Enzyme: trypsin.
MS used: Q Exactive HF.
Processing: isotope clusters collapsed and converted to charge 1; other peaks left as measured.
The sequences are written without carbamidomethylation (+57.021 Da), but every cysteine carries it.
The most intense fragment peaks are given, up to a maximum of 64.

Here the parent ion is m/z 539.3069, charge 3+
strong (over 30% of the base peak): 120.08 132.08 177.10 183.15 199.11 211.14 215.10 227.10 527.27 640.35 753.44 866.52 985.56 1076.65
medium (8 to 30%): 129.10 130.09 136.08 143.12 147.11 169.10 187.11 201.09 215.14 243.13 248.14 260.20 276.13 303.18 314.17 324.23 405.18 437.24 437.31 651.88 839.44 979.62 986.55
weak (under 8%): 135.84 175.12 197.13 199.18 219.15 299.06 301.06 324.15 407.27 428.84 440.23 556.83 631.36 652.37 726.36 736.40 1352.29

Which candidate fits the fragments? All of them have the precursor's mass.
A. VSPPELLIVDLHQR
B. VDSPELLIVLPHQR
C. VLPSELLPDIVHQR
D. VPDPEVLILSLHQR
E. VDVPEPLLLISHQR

E.

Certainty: 0.90
Peak assignments: 175.12 is y1 | 183.15 is int(PL-CO) | 187.11 is a2 | 197.13 is int(VP) | 199.11 is int(PE-CO) | 211.14 is int(PL) | 215.10 is b2 | 227.10 is int(PE) | 303.18 is y2 | 314.17 is b3 | 324.23 is int(PLL) | 437.24 is int(PEPL) | 440.23 is y3 | 527.27 is y4 | 640.35 is y5 | 651.88 is y11^2+ | 753.44 is y6 | 866.52 is y7 | 979.62 is y8 | 1076.65 is y9